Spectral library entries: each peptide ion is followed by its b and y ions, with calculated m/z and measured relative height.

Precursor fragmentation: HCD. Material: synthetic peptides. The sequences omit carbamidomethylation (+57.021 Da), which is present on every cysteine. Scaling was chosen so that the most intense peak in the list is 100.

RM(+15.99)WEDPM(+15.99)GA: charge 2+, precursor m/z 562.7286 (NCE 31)
147.08 = 14 "y2" | 294.11 = 7 "y3" | 304.14 = 3 "b2" | 310.14 = 2 "b4^2+" |
367.65 = 8 "b5^2+" | 391.16 = 25 "y4" | 416.18 = 19 "b6^2+" | 489.69 = 3 "b7^2+" |
490.22 = 6 "b3" | 506.19 = 3 "y5" | 518.20 = 3 "b8^2+" | 619.27 = 12 "b4" |
734.29 = 100 "b5" | 831.35 = 9 "b6" | 978.38 = 9 "b7" | 1035.40 = 1 "b8"

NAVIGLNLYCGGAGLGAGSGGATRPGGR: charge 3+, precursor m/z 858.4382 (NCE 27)
175.12 = 8 "y1" | 186.09 = 27 "b2" | 285.16 = 73 "b3" | 398.24 = 13 "b4" |
455.26 = 10 "b5" | 458.24 = 2 "y10^2+" | 568.35 = 4 "b6" | 671.35 = 4 "y16^2+" |
682.39 = 5 "b7" | 728.37 = 14 "y18^2+" | 808.39 = 24 "y19^2+" | 828.44 = 5 "y9" |
889.92 = 50 "y20^2+" | 946.46 = 23 "y21^2+" | 1003.48 = 44 "y22^2+" | 1060.03 = 18 "y23^2+" |
1088.54 = 100 "y24^2+" | 1118.57 = 5 "b10" | 1145.08 = 85 "y25^2+" | 1194.61 = 14 "y26^2+"

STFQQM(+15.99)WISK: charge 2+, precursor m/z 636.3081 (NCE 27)
147.11 = 16 "y1" | 189.09 = 29 "b2" | 234.14 = 74 "y2" | 336.16 = 5 "b3" |
347.23 = 22 "y3" | 464.21 = 9 "b4" | 468.73 = 16 "y7^2+" | 533.31 = 25 "y4" |
542.27 = 100 "y8^2+" | 592.27 = 7 "b5" | 592.79 = 9 "y9^2+" | 680.34 = 35 "y5" |
739.31 = 6 "b6" | 808.40 = 80 "y6" | 925.39 = 7 "b7" | 936.46 = 66 "y7" |
1038.47 = 8 "b8" | 1083.53 = 58 "y8"

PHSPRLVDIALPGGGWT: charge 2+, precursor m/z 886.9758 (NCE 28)
120.07 = 1 "y1" | 235.12 = 20 "b2" | 306.14 = 4 "y2" | 322.15 = 2 "b3" |
363.17 = 1 "y3" | 420.19 = 1 "y4" | 451.75 = 2 "b8^2+" | 508.29 = 3 "b9^2+" |
543.81 = 13 "b10^2+" | 574.26 = 100 "y6" | 600.35 = 10 "b11^2+" | 648.87 = 3 "b12^2+" |
677.39 = 2 "b13^2+" | 677.88 = 3 "y13^2+" | 687.35 = 9 "y7" | 705.90 = 2 "b14^2+" |
734.41 = 7 "b15^2+" | 769.92 = 1 "y15^2+" | 787.46 = 3 "b7" | 827.45 = 7 "b16^2+" |
838.45 = 1 "y16^2+" | 871.47 = 1 "y9" | 902.48 = 17 "b8" | 1015.57 = 6 "b9" |
1086.61 = 19 "b10" | 1199.69 = 87 "b11" | 1353.76 = 2 "b13" | 1354.75 = 1 "y13" |
1410.79 = 2 "b14" | 1451.80 = 5 "y14" | 1467.81 = 7 "b15" | 1538.83 = 7 "y15"

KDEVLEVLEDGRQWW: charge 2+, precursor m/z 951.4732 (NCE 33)
205.10 = 17 "y1" | 244.13 = 63 "b2" | 373.17 = 43 "b3" | 391.18 = 7 "y2" |
472.24 = 47 "b4" | 585.32 = 39 "b5" | 675.34 = 5 "y4" | 692.36 = 6 "b12^2+" |
714.37 = 40 "b6" | 732.36 = 100 "y5" | 756.39 = 9 "b13^2+" | 813.44 = 33 "b7" |
847.38 = 41 "y6" | 849.43 = 14 "b14^2+" | 926.52 = 16 "b8" | 976.43 = 48 "y7" |
1055.56 = 4 "b9" | 1089.51 = 85 "y8" | 1170.59 = 7 "b10" | 1188.58 = 58 "y9" |
1317.62 = 51 "y10" | 1430.71 = 35 "y11" | 1529.77 = 5 "y12"